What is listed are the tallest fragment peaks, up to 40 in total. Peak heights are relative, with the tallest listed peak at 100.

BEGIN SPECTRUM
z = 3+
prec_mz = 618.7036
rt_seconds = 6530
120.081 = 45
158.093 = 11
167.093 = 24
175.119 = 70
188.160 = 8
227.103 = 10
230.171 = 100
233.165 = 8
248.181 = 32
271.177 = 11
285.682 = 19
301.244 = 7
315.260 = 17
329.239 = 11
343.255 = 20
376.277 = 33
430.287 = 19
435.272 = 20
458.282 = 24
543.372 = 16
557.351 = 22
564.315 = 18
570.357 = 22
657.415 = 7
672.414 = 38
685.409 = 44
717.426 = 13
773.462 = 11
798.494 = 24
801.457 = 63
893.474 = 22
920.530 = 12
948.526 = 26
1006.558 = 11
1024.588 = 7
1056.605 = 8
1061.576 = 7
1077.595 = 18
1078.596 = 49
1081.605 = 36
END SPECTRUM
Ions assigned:
- 120.081: F immonium
- 230.171: whole tag
- 285.682: y2 2+
- 301.244: a1
- 329.239: b1
- 376.277: y1
- 430.287: a2
- 458.282: b2
- 557.351: b3
- 570.357: y2
- 657.415: a4
- 685.409: b4
- 717.426: y3
- 798.494: b5
- 1024.588: b7
- 1056.605: y6
Peptide call: (tmt)-VEVQLPELFH(cam)K(tmt) 90%
PTMs: a TMT 6/10/11-plex tag on the N-terminus, carbamidomethylation on H10 and a TMT 6/10/11-plex tag on K11 | Molecular formula: C81[13C]8H142N18[15N]2O22 | Theoretical neutral mass: 1853.0817 Da | Precursor error: +3.9 ppm | Cleavages seen: 9 of 10 | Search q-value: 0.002 | Species: Mus musculus | Precursor neutral mass: 1853.089 Da | Order taken from the database: P6-E7

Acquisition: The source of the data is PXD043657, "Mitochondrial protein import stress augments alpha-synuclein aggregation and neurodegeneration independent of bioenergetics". Organism: Mus musculus. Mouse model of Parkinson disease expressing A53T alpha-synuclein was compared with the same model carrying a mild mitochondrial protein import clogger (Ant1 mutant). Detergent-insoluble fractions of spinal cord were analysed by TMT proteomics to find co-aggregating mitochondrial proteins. Sample details: material: spinal cord, Triton X-100 insoluble fraction; extract: 0.5% Triton X-100 insoluble fraction. Enzyme: trypsin. The peptides were measured on Orbitrap Fusion Lumos.